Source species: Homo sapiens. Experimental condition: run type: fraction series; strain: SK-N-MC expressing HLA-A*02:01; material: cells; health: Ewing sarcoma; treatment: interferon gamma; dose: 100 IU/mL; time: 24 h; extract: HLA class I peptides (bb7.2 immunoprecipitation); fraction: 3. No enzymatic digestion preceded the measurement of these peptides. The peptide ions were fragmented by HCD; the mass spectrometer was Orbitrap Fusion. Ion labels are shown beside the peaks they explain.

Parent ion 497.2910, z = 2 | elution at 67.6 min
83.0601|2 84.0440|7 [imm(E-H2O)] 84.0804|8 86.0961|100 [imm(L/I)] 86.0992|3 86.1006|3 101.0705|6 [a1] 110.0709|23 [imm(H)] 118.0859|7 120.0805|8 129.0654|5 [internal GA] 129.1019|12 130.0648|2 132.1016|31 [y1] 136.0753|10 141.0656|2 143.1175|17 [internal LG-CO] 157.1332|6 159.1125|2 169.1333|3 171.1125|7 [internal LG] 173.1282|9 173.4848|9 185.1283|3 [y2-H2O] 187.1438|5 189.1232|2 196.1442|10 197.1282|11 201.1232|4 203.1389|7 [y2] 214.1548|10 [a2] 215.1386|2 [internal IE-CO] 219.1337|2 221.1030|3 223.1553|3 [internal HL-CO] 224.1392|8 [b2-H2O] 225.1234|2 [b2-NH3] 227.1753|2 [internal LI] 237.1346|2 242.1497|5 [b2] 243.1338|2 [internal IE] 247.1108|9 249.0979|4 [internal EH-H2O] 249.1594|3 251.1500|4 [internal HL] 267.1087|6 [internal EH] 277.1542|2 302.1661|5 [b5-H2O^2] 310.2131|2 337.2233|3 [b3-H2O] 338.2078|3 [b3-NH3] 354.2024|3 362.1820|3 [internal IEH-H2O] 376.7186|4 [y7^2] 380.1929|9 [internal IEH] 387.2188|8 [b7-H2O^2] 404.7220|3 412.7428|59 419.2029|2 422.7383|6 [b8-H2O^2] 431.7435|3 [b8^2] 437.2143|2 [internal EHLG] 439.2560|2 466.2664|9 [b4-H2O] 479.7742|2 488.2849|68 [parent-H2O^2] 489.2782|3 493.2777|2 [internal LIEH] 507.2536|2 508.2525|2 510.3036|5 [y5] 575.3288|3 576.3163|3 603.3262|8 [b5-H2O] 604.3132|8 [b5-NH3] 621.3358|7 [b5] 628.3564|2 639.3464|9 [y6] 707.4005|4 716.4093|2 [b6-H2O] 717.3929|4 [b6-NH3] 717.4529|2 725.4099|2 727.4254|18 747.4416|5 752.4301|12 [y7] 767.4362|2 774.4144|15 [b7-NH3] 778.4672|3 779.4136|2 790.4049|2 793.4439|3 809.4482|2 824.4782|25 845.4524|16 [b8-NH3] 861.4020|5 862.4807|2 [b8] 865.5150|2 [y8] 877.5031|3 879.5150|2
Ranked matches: {"QLIEHLGAL": "99%"}
Mods: none
Calculated monoisotopic mass: 992.5655 Da
Precursor mass error: +2.0 ppm
Bonds covered: 7 of 8
Species: Homo sapiens
Neutral mass: 992.567 Da
Order not fixed by the main ion series: L6-G7